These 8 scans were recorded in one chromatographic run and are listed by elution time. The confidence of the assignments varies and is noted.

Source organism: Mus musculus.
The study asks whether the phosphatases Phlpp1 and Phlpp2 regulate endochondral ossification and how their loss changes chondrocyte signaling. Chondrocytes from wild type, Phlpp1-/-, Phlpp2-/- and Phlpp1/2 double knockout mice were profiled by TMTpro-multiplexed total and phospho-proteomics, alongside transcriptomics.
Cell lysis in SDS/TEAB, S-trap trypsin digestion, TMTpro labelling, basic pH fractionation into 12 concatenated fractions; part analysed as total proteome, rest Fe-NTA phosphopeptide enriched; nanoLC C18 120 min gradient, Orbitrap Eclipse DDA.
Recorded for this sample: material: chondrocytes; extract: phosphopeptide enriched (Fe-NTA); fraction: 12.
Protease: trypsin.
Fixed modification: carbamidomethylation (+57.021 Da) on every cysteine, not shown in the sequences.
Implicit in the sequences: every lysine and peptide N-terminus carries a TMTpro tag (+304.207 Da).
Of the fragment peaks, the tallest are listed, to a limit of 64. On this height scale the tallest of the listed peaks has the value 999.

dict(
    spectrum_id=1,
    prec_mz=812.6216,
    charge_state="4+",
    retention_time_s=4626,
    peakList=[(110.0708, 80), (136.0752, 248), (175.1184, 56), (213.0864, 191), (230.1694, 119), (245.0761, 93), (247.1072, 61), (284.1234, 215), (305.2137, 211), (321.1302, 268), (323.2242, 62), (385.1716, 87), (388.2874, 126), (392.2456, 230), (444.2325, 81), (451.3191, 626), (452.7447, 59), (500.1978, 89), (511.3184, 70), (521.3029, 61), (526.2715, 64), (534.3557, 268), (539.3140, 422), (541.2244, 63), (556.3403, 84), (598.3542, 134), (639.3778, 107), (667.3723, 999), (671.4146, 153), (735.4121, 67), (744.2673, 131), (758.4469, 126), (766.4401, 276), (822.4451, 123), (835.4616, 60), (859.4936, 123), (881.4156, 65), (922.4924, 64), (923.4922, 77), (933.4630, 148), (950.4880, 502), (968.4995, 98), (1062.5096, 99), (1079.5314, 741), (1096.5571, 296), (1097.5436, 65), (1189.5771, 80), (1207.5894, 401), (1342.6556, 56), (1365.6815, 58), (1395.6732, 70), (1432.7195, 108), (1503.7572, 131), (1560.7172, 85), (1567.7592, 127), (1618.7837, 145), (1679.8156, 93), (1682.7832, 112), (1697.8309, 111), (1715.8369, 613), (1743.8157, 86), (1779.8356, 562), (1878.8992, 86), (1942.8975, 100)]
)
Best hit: SFQVS(+79.97)DEQYPDATDEDLTSHM(+15.99)K (confidence 95%)
Peak annotations: y1 +K = 451.32; y2 +M(+15.99) = 598.35; y3 +H = 735.41; y4 +S = 822.45; y5 +T = 923.49; y9 = 1395.67; y11 +AT = 1567.76; y12 +D = 1682.78; y13 +P = 1779.84; y14 +Y = 1942.90; b1 +S = 392.25; b2 +F = 539.31; b3 +Q = 667.37; b4 +V = 766.44; y2-CH4SO = 534.36; y3-CH4SO = 671.41; y4-CH4SO = 758.45; y5-CH4SO = 859.49; y10-CH4SO = 1432.72; y11-CH4SO = 1503.76; y12-CH4SO = 1618.78; y13-CH4SO = 1715.84; y13-H2O²⁺ = 881.42; y14-CH4SO = 1878.90; b2-H2O = 521.30; b5-H3PO4 = 835.46; b6-H3PO4 = 950.49; b7-H3PO4 = 1079.53; b8-H3PO4 = 1207.59; a2 = 511.32; a3 = 639.38; int PD = 213.09; int DE = 245.08; int PDA = 284.12; int PDAT = 385.17; int PDATD = 500.20; immonium H = 110.07; immonium Y = 136.08; intact tag = 305.21

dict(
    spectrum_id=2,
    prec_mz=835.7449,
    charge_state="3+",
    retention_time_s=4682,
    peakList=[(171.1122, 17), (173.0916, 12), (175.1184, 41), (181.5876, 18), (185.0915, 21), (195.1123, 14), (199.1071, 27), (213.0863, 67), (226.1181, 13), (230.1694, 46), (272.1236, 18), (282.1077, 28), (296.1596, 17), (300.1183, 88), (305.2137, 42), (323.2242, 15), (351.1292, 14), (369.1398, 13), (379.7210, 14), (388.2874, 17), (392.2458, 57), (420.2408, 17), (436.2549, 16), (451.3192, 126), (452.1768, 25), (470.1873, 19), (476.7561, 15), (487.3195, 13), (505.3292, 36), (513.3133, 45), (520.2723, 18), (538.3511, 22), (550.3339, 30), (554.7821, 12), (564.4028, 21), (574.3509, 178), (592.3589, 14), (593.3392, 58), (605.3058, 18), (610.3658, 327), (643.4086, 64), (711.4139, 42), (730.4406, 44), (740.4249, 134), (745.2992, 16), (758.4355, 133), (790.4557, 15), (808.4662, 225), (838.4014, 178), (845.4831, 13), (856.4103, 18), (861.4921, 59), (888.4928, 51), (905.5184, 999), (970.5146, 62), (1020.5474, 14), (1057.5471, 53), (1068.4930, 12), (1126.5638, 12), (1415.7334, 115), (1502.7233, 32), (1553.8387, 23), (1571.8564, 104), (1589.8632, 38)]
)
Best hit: SLS(+79.97)PSPDSSTAADPPTPPQLR (confidence 90%) or SLSPS(+79.97)PDSSTAADPPTPPQLR (confidence 5%)
Same sequence; the site is what is uncertain.
Peak annotations under the best match: y1 +R = 175.12; y4 +PQL = 513.31; y5 +P = 610.37; y6 +T = 711.41; y7 +P = 808.47; y8 +P = 905.52; y9 +D = 1020.55; b1 +S = 392.25; b2 +L = 505.33; b5 +S(+79.97)PS = 856.41; b7 +PD = 1068.49; y5-NH3 = 593.34; y7-H2O = 790.46; y8-NH3 = 888.49; b2-H2O = 487.32; b3-H3PO4 = 574.35; b5-H3PO4 = 758.44; b5-H2O = 838.40; b7-H3PO4 = 970.51; b8-H3PO4 = 1057.55; b13-H3PO4 = 1502.72; int PT-CO = 171.11; int TA = 173.09; int PS = 185.09; int PP = 195.11; int PT = 199.11; int PD = 213.09; int PQ = 226.12; int SPD-H2O = 282.11; int PPT = 296.16; int SPD = 300.12; int PPQL = 436.25; intact tag = 305.21

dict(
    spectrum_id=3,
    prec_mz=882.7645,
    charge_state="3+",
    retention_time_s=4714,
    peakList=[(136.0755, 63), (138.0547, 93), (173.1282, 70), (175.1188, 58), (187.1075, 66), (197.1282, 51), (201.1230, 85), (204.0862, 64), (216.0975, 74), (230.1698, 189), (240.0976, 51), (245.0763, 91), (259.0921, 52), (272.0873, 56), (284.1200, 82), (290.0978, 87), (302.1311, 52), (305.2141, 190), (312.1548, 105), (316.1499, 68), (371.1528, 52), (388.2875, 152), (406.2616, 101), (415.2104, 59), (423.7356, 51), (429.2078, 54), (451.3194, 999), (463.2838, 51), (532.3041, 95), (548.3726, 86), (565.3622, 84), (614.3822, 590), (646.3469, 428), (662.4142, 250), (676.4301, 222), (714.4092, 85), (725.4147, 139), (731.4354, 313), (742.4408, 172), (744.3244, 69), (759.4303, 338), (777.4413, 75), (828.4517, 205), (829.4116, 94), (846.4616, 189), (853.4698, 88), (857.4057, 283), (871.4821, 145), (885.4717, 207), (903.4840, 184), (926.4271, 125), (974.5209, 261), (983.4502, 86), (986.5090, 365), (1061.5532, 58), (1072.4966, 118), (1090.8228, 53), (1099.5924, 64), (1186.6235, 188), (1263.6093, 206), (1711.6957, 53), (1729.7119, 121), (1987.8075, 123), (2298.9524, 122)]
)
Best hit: TGS(+79.97)NISGASSDVSLDEQYK (confidence 99%)
Peak annotations: y1 +K = 451.32; y2 +Y = 614.38; y3 +Q = 742.44; y4 +E = 871.48; y5 +D = 986.51; y6 +L = 1099.59; y7 +S = 1186.62; b1 +T = 406.26; b2 +G = 463.28; b4 +S(+79.97)N = 744.32; b5 +I = 857.41; b8 +SGA = 1072.50; y3-NH3 = 725.41; y4-H2O = 853.47; b3-H3PO4 = 532.30; b4-H3PO4 = 646.35; b5-H3PO4 = 759.43; b6-H3PO4 = 846.46; b6-H2O = 926.43; b7-H3PO4 = 903.48; b7-H2O = 983.45; b8-H3PO4 = 974.52; b9-H3PO4 = 1061.55; b11-H3PO4 = 1263.61; a5 = 829.41; int IS-CO = 173.13; int VS = 187.11; int IS = 201.12; int SGA = 216.10; int DE = 245.08; int SSD-H2O = 272.09; int SSD = 290.10; int SLD = 316.15; immonium Y = 136.08; intact tag = 305.21

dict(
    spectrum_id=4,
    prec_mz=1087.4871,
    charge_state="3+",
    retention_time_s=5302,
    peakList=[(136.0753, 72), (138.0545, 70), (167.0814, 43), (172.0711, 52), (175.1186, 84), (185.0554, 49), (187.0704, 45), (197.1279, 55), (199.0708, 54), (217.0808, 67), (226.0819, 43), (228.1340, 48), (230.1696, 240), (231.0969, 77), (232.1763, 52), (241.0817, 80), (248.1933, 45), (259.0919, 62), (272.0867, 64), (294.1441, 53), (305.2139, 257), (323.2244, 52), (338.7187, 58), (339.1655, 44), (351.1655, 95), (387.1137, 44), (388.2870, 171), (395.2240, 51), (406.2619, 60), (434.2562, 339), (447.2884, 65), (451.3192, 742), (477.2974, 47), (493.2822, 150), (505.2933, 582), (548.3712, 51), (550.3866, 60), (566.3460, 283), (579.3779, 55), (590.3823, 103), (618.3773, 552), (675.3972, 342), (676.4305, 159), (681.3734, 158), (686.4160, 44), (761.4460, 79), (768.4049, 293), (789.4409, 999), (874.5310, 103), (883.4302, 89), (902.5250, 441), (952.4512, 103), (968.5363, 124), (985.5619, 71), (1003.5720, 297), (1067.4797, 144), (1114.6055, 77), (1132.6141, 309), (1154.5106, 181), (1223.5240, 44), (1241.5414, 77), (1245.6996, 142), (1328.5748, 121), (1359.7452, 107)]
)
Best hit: EALGNLTELNSSDGESSSDS(+79.97)DSDDK (confidence 95%)
Peak annotations: y1 +K = 451.32; y2 +D = 566.35; y3 +D = 681.37; y4 +S = 768.40; y5 +D = 883.43; b1 +E = 434.26; b2 +A = 505.29; b3 +L = 618.38; b4 +G = 675.40; b5 +N = 789.44; b6 +L = 902.53; b7 +T = 1003.57; b8 +E = 1132.61; b9 +L = 1245.70; b10 +N = 1359.75; y6-H3PO4 = 952.45; y7-H3PO4 = 1067.48; y8-H3PO4 = 1154.51; y9-H3PO4 = 1241.54; y10-H3PO4 = 1328.57; b7-H2O = 985.56; b8-H2O = 1114.61; a1 = 406.26; a2 = 477.30; a3 = 590.38; a5 = 761.45; a6 = 874.53; int GN = 172.07; int GE = 187.07; int ES-H2O = 199.07; int ES = 217.08; int NL = 228.13; int TE = 231.10; intact tag = 305.21

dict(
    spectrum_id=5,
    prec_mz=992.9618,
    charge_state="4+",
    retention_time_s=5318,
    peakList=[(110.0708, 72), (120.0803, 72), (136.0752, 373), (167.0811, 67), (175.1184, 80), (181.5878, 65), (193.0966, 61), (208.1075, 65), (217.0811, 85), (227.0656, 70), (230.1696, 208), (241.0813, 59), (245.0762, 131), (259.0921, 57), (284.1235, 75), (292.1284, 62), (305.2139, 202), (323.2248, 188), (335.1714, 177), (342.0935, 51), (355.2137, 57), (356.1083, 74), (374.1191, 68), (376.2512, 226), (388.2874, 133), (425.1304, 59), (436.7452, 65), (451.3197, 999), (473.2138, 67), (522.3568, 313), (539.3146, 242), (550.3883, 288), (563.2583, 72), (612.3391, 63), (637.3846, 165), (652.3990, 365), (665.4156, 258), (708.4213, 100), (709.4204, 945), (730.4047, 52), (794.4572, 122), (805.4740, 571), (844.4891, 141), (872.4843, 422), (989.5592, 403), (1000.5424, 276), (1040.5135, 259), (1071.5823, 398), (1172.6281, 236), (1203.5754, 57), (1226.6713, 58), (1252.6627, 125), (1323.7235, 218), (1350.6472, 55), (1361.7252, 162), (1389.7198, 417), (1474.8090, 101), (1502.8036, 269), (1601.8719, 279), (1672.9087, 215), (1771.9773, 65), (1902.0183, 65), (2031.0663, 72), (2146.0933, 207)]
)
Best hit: AYLGYQATPSGSSGSLSTSSSSS(+79.97)PPGT(+79.97)PSPADAK (confidence 20%) or AYLGYQATPSGS(+79.97)SGSLSTSSSSSPPGT(+79.97)PSPADAK (confidence 5%) or AYLGYQATPS(+79.97)GSSGSLSTSSSSSPPGT(+79.97)PSPADAK (confidence 5%) or AYLGYQATPSGSS(+79.97)GSLSTSSSSSPPGT(+79.97)PSPADAK (confidence 5%)
Same sequence; the site is what is uncertain.
Peak annotations under the best match: y1 +K = 451.32; y2 +A = 522.36; y3 +D = 637.38; y4 +A = 708.42; y5 +P = 805.47; y7 +PS = 989.56; b1 +A = 376.25; b2 +Y = 539.31; b3 +L = 652.40; b4 +G = 709.42; b5 +Y = 872.48; b6 +Q = 1000.54; b7 +A = 1071.58; b8 +T = 1172.63; y10-H3PO4 = 1226.67; y11-H3PO4 = 1323.72; b9-NH3 = 1252.66; a5 = 844.49; int PAD = 284.12; int YQ = 292.13; immonium Y = 136.08; intact tag = 305.21

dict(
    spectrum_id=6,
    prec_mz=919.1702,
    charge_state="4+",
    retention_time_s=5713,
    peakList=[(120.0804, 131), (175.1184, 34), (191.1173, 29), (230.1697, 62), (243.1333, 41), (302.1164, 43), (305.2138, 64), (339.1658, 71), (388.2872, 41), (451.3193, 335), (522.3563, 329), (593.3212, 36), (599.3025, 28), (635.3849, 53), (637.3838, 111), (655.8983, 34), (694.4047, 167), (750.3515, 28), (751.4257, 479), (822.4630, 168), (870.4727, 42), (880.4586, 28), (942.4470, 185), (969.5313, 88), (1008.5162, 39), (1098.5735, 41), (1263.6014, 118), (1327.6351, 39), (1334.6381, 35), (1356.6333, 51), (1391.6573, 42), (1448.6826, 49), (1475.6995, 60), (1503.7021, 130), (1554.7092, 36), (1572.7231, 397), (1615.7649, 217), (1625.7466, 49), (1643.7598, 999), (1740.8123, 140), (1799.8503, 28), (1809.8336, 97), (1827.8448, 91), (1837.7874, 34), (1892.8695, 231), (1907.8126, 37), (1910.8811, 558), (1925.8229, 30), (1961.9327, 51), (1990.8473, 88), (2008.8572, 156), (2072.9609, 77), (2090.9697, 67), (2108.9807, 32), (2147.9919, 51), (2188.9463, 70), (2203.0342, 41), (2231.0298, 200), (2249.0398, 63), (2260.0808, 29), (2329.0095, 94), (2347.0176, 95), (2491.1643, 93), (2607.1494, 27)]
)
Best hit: SNSFSDEREFS(+79.97)APST(+79.97)PTGTLEFAGGDAK (confidence 75%) or SNSFSDEREFSAPS(+79.97)T(+79.97)PTGTLEFAGGDAK (confidence 10%) or SNSFSDEREFS(+79.97)APSTPT(+79.97)GTLEFAGGDAK (confidence 5%)
Same sequence; the site is what is uncertain.
Peak annotations under the best match: y1 +K = 451.32; y2 +A = 522.36; y3 +D = 637.38; y4 +G = 694.40; y5 +G = 751.43; y6 +A = 822.46; y7 +F = 969.53; y8 +E = 1098.57; b3 +SNS = 593.32; b6 +FSD = 942.45; b9 +ERE = 1356.63; b10 +F = 1503.70; b14 = 1925.82; b11-H3PO4 = 1572.72; b12-H3PO4 = 1643.76; b13-H3PO4 = 1740.81; b14-H3PO4 = 1827.84; b14-H2O = 1907.81; b15-H3PO4 = 2008.86; b21-H3PO4 = 2607.15; a10 = 1475.70; int LE = 243.13; int PTGTLE = 599.30; immonium F = 120.08; intact tag = 305.21

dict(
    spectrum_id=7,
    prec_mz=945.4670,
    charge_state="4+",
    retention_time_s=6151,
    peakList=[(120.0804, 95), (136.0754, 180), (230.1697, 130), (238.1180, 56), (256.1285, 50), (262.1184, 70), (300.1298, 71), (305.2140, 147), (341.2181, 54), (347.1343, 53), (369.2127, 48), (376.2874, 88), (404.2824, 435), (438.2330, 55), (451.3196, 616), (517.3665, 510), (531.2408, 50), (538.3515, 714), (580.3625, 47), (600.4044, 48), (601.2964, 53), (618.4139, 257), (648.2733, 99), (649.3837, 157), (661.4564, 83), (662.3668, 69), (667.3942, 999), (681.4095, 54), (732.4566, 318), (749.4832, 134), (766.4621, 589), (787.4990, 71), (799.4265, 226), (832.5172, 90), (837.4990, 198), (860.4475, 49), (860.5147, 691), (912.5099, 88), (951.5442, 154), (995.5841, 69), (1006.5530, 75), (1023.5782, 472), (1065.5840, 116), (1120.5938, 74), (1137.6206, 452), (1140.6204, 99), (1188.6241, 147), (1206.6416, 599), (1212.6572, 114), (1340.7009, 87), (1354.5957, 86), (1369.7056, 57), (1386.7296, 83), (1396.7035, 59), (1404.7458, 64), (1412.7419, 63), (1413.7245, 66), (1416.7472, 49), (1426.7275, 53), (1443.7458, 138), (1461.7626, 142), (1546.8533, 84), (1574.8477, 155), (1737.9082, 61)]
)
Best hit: VITNQYNS(+79.97)PTGLYSSENISNFNNAVESK (confidence 95%)
Peak annotations: y1 +K = 451.32; y2 +S = 538.35; y3 +E = 667.39; y4 +V = 766.46; y5 +A = 837.50; y6 +N = 951.54; y7 +N = 1065.58; y8 +F = 1212.66; y10 +SN = 1413.72; b1 +V = 404.28; b2 +I = 517.37; b3 +T = 618.41; b4 +N = 732.46; b5 +Q = 860.51; b6 +Y = 1023.58; b7 +N = 1137.62; y3-H2O = 649.38; y10-NH3 = 1396.70; b3-H2O = 600.40; b6-NH3 = 1006.55; b7-NH3 = 1120.59; b8-H3PO4 = 1206.64; b10-H3PO4 = 1404.75; b11-H3PO4 = 1461.76; b12-H3PO4 = 1574.85; b13-H3PO4 = 1737.91; a1 = 376.29; a5 = 832.52; a6 = 995.58; int PTG-H2O = 238.12; int PTG = 256.13; int NF = 262.12; int NNA = 300.13; int PTGL = 369.21; immonium F = 120.08; immonium Y = 136.08; intact tag = 305.21

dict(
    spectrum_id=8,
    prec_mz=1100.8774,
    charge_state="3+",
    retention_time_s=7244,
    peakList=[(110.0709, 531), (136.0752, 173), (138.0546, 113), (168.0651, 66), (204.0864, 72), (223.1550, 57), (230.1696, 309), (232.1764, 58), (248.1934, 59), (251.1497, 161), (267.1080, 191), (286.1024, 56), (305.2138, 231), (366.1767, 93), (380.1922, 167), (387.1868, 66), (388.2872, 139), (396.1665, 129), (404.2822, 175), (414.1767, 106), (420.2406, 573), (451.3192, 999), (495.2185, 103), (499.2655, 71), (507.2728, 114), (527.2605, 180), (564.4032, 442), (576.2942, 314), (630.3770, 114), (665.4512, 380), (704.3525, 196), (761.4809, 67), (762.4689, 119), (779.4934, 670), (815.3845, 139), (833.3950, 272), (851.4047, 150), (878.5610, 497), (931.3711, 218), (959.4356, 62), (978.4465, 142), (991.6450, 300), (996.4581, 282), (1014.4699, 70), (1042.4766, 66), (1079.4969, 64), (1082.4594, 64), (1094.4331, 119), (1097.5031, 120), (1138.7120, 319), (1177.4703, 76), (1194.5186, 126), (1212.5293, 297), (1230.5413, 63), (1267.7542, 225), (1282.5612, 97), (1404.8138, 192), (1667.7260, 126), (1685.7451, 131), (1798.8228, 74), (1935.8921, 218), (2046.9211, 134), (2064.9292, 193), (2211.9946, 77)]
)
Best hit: DSS(+79.97)QEYTDSTGIDLHEFLVNTLK (confidence 98%)
Peak annotations: y1 +K = 451.32; y2 +L = 564.40; y3 +T = 665.45; y4 +N = 779.49; y5 +V = 878.56; y6 +L = 991.65; y7 +F = 1138.71; y8 +E = 1267.75; y9 +H = 1404.81; b1 +D = 420.24; b2 +S = 507.27; b5 +S(+79.97)QE = 931.37; b6 +Y = 1094.43; y4-H2O = 761.48; y4-NH3 = 762.47; b3-H3PO4 = 576.29; b4-H3PO4 = 704.35; b5-H3PO4 = 833.40; b6-H3PO4 = 996.46; b7-H3PO4 = 1097.50; b7-H2O = 1177.47; b8-H3PO4 = 1212.53; b13-H3PO4 = 1685.75; b14-H3PO4 = 1798.82; b15-H3PO4 = 1935.89; b16-H3PO4 = 2064.93; b17-H3PO4 = 2211.99; int LH-CO = 223.16; int LH = 251.15; int HE = 267.11; int DLH = 366.18; int LHE = 380.19; int TGID = 387.19; int HEF-H2O = 396.17; int HEF = 414.18; int DLHE = 495.22; int LHEF = 527.26; immonium H = 110.07; immonium Y = 136.08; intact tag = 305.21